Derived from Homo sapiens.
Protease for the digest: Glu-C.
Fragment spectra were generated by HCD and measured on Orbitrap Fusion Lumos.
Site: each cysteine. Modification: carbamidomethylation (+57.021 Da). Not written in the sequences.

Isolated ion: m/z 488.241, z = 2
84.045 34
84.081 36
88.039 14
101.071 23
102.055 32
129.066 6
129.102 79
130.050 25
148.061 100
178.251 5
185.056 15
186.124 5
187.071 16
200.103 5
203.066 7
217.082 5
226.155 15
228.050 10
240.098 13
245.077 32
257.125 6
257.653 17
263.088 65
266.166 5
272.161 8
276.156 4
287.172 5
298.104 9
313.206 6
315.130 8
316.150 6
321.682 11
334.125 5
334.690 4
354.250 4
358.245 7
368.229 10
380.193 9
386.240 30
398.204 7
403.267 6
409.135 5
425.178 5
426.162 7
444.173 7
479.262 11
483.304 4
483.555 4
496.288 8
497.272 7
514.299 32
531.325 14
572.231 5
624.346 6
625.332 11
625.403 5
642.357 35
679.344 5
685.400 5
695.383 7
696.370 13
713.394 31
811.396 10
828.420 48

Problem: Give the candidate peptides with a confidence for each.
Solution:
1. KGTVQQADE (very strong, 99%)

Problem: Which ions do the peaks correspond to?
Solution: 84.045: E-H2O immonium | 84.081: K-NH3 immonium | 88.039: D immonium | 101.071: Q immonium | 102.055: E immonium | 130.050: y1-H2O | 148.061: y1 | 186.124: b2 | 187.071: int AD | 200.103: int QA | 245.077: y2-H2O | 257.125: int QQ | 257.653: b5++ | 263.088: y2 | 287.172: b3 | 315.130: int QAD | 321.682: b6++ | 334.125: y3 | 358.245: a4 | 368.229: b4-H2O | 386.240: b4 | 444.173: y4-H2O | 496.288: b5-H2O | 497.272: b5-NH3 | 514.299: b5 | 572.231: y5-H2O | 624.346: b6-H2O | 625.332: b6-NH3 | 642.357: b6 | 685.400: a7 | 695.383: b7-H2O | 696.370: b7-NH3 | 713.394: b7 | 811.396: b8-NH3 | 828.420: b8